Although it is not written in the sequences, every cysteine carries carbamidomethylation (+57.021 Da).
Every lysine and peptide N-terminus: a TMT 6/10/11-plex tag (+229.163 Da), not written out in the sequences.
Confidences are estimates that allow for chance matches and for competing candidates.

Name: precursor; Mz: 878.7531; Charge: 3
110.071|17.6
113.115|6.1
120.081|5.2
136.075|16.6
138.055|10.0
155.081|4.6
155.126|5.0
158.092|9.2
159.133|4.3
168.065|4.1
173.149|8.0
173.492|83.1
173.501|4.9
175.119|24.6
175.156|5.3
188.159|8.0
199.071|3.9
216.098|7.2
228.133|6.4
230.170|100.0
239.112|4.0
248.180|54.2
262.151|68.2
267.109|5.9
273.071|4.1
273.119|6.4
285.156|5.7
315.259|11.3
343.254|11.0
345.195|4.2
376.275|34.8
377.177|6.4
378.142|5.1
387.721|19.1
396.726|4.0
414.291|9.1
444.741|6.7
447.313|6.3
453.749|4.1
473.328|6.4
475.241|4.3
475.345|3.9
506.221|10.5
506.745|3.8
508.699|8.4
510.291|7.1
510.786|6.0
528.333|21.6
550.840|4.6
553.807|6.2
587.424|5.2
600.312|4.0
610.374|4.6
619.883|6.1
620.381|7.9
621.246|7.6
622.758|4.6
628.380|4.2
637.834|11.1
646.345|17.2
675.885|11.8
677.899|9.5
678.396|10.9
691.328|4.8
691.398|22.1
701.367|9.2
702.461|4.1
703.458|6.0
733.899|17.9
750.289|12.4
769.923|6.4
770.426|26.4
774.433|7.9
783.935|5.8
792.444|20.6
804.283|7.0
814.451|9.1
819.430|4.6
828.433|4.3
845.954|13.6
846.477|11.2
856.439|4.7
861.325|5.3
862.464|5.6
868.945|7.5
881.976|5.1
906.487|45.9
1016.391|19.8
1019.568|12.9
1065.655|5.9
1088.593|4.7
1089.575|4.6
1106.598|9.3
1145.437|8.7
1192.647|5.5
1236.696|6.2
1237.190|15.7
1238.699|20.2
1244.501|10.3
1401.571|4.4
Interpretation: LANYTNLSQGVVEHEEDEDSR
Certainty: 99%
Runners-up: none in contention
Calculated monoisotopic mass: 2633.2408 Da
Explained intensity: 44%
Bond coverage: 17 of 20
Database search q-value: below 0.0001
Residues the ladder does not order: Q9-V11, H14-E15
Fragment assignments: 230.17 [intact tag], 262.15 [y2], 906.49 [b6], 175.12 [y1], 691.40 [b4], 528.33 [b3], 792.44 [b5], 1016.39 [y8], 110.07 [immonium H], 136.08 [immonium Y], 1019.57 [b7], 750.29 [y6], 315.26 [a1], 343.25 [b1], 506.22 [y4], 1244.50 [y10], 1106.60 [b8], 158.09 [y1-NH3], 414.29 [b2], 1145.44 [y9], 508.70 [y8(2+)], 774.43 [b5-H2O], 621.25 [y5], 273.12 [int SQG], 377.18 [y3], 285.16 [int QGV], 861.33 [y7-H2O], 1088.59 [b8-H2O], 1089.58 [b8-NH3], 622.76 [y10(2+)]

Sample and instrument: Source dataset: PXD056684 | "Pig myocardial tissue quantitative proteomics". Sample organism: Sus scrofa domesticus. enzyme=trypsin. Measured on Orbitrap Fusion (HCD).